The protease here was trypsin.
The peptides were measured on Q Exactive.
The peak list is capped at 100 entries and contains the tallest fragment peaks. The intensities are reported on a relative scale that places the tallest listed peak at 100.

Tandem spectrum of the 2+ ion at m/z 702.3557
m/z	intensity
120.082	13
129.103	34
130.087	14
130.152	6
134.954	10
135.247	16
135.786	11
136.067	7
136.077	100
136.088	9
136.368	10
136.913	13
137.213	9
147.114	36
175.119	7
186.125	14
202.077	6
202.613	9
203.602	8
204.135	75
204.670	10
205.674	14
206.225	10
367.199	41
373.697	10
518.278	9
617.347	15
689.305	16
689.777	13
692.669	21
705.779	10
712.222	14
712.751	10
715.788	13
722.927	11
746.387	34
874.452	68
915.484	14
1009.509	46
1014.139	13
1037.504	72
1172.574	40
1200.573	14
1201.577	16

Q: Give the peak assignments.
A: imm. Y at 136.077; y2 at 204.135; b8 at 1037.504; b7 at 874.452; a8 at 1009.509; y3 at 367.199; a9 at 1172.574; y1 at 147.114; b6 at 746.387; y1-H2O at 129.103; b9 isotope at 1201.577; b5 at 617.347; y1-NH3 at 130.087; y2-H2O at 186.125; b9 at 1200.573; imm. F at 120.082; b6++ at 373.697; b4 at 518.278

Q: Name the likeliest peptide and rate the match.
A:
#1 FRDVVEQYYGK: almost certain, 99%

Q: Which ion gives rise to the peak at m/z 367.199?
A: The ion observed at m/z 367.199 is y3. It represents the last 3 residues (YGK), charge 1+.

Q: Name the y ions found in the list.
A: y1, y2 and y3.

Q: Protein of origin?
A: Assimilatory sulfite reductase (ferredoxin), chloroplastic (SIR, Q9LZ66), residues 390 to 400; number of other genes with the same peptide: 1.

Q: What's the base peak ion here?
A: Assignment for m/z 136.077: imm. Y, i.e. the immonium ion of tyrosine.